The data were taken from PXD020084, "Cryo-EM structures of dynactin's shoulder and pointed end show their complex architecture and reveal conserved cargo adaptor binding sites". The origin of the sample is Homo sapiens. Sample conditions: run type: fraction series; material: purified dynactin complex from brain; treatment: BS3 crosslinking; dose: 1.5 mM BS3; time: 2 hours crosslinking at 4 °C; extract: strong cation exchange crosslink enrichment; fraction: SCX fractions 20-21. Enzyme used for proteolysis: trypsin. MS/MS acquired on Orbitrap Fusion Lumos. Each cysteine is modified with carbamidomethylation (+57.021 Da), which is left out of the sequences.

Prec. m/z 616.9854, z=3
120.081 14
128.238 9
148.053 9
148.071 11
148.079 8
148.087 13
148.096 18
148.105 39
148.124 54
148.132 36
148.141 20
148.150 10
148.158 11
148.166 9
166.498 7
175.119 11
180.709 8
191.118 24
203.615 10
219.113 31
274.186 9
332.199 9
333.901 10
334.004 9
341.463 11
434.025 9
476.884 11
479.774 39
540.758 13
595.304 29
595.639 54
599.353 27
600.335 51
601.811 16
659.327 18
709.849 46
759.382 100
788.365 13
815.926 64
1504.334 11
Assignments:
y12(2+) 759.382
y13(2+) 815.926
y11(2+) 709.849
y7(2+) 479.774
b2 219.113
a2 191.118
y10(2+) 659.327
y9(2+) 601.811
imm. F 120.081
y1 175.119
b3 332.199
Potential peptides: {"AFIVTDEDIRKQEER": "99%"}
Mods: none
Error: -1.8 ppm
Matched intensity: 41%
Bond coverage: 7 of 14
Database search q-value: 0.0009
Organism: Homo sapiens
Measured neutral mass: 1847.934 Da